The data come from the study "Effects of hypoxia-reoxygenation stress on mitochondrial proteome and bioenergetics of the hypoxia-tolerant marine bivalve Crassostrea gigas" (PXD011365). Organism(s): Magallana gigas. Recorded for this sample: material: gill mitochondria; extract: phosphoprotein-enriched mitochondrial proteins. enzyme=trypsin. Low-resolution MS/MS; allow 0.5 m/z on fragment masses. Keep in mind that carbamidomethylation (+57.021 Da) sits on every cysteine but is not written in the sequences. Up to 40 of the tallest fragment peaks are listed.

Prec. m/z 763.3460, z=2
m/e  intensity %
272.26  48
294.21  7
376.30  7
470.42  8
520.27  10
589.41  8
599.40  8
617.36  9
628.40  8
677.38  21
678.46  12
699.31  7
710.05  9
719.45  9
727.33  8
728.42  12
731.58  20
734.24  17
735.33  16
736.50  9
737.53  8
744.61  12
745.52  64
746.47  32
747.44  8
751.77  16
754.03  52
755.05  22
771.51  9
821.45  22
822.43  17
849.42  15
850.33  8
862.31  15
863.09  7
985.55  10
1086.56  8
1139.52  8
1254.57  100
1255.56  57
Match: KVGNYDPYSDDPR
Conf.: confident
Could also be: nothing close
Elemental formula: C66H96N18O24 | Calculated mass: 1524.6845 Da | Mass error: -4.6 ppm | Matched intensity: 44% | Cleavages seen: 5 of 12 | Source protein: Lethal(2) giant larvae protein-like protein 1 (A0A8W8IU92) | Position in protein: 490-502 | Organism: Magallana gigas | Neutral mass: 1524.677 Da | Stretches of unproven order: V2-D6, P7-Y8, S9-D10, P12-R13
Peaks accounted for: y2 = 272.26; y5 = 589.41; b6 = 677.38; y12 2+ = 699.31; precursor-H2O 2+ = 754.03; y7 = 849.42; y7 13C = 850.33; b10 = 1139.52; b11 = 1254.57; b11 13C = 1255.56